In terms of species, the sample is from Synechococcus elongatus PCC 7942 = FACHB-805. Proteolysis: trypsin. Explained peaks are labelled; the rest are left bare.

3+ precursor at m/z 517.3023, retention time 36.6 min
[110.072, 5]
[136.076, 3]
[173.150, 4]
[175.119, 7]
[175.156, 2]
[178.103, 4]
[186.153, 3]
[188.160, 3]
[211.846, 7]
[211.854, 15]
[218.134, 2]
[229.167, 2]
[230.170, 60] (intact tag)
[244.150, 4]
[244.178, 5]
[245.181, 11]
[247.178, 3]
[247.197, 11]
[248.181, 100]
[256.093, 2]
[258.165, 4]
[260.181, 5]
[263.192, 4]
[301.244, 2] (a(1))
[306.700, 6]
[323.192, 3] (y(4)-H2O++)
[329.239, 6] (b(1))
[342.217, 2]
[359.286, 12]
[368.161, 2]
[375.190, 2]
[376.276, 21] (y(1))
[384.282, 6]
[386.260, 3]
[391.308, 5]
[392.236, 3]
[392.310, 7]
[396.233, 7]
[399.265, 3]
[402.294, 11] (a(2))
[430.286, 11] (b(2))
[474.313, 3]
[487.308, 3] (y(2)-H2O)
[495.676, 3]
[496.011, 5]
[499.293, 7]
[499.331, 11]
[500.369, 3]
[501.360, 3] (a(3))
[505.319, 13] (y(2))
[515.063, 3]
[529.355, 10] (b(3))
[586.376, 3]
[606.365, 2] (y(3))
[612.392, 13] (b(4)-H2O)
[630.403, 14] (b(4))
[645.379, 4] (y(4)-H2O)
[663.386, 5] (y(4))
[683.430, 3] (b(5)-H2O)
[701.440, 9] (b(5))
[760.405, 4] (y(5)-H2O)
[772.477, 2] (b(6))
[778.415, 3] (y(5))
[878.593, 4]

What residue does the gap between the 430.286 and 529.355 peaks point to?
The gap comes to 99.069. The residue that fits is valine (V), residue mass 99.068.

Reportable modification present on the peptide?
Yes, the peptide has a TMT 6/10/11-plex tag on the N-terminus and a TMT 6/10/11-plex tag on K11.

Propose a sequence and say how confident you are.
(tmt)-VTVTAADGTEK(tmt)
ID confidence: high, 99%

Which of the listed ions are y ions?
y1, y2, y3, y4 and y5.

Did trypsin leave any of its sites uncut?
Zero missed sites.

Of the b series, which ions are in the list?
b1, b2, b3, b4, b5 and b6.